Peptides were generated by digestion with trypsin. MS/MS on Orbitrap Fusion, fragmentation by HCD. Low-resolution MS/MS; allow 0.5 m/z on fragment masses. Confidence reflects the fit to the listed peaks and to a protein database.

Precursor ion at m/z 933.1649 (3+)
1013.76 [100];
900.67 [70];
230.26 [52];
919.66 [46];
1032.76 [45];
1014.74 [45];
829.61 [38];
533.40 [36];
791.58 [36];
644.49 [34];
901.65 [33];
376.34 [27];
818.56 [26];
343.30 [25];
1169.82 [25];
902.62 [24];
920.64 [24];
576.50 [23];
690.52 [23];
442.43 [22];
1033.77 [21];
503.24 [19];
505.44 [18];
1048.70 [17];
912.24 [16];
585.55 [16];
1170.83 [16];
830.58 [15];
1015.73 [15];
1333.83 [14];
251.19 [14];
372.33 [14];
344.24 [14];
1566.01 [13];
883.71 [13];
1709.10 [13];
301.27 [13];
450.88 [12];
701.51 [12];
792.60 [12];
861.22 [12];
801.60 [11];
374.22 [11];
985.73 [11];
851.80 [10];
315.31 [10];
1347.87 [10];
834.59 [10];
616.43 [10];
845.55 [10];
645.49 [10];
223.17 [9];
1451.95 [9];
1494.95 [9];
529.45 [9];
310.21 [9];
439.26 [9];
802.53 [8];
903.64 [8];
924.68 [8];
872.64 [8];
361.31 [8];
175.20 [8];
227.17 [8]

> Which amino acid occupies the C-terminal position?
K, lysine.

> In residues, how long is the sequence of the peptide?
21 residues.

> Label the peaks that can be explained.
376.34 y1; 505.44 y2; 576.50 y3; 690.52 y4; 791.58 y5; 919.66 y6; 1032.76 y7; 1169.82 y8; 585.55 y8 2+; 343.30 b1; 442.43 b2; 529.45 b3; 644.49 b4; 701.51 b5; 829.61 b6; 900.67 b7; 450.88 b7 2+; 1013.76 b8; 883.71 b14 2+; 315.31 a1; 801.60 a6; 872.64 a7; 645.49 b4 iso1; 792.60 y5 iso1; 830.58 b6 iso1; 901.65 b7 iso1; 920.64 y6 iso1; 1014.74 b8 iso1; 1033.77 y7 iso1; 1170.83 y8 iso1

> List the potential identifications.
#1 (+229.16)-LVSDGQALPEM(+15.99)EIHLQTNAEK(+229.16) - high

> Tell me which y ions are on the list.
y1, y2, y3, y4, y5, y6, y7 and y8.

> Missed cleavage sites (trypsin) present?
Zero.